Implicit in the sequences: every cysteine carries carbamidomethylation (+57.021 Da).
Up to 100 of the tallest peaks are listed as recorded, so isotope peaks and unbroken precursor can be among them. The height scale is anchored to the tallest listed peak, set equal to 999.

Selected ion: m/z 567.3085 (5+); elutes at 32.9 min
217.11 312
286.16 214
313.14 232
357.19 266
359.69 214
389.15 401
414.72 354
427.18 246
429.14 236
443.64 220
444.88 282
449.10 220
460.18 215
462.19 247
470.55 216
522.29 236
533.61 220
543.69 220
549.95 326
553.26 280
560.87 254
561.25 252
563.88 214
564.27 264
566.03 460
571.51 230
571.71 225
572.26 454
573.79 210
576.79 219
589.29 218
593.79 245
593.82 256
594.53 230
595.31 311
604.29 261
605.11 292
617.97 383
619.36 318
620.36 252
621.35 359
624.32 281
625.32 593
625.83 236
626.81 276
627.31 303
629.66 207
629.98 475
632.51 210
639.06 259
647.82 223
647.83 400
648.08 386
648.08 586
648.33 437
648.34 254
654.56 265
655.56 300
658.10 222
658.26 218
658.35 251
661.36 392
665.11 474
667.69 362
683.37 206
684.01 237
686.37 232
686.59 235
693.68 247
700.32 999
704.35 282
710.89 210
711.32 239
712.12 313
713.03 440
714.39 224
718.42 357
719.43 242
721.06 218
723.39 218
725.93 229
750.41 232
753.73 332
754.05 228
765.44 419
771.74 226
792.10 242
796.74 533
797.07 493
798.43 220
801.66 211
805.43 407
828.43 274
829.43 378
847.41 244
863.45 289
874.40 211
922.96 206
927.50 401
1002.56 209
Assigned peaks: 572.26 y4; 700.32 y5 +Q; 828.43 y6 +K; 927.50 y7 +V; 750.41 y12 2+; 629.98 y16 3+; 797.07 y20 3+; 617.97 b11 2+; 427.18 b4-H2O; 217.11 a2; 667.69 b12 2+ or y17 3+; 563.88 parent-H2O 5+
Shortlist:
- MITVEKMLNSSVHLGHKVKQWNPR - secure, 99%
Molecular formula: C125H206N38O33S2
Mass error: +0.4 ppm
Share of listed intensity explained: 16%
Bonds covered: 8 of 23
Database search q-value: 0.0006
Protein: Small ribosomal subunit protein uS2c (rps2, P30389)
Measured neutral mass: 2831.506 Da

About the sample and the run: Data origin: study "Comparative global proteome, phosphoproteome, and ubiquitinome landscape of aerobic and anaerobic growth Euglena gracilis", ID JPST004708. Material from Euglena gracilis was analysed. The sample: strain: NIES-48; material: cells; treatment: aerobic; medium: nitrogen-free modified Cramer-Myers medium pH 3.5; extract: K-epsilon-GG ubiquitin remnant peptide enrichment; method: timsTOF HT, 60 min gradient, DDA. Protein cleavage by trypsin. Fragments were measured at unit resolution, so match them within 0.5 m/z.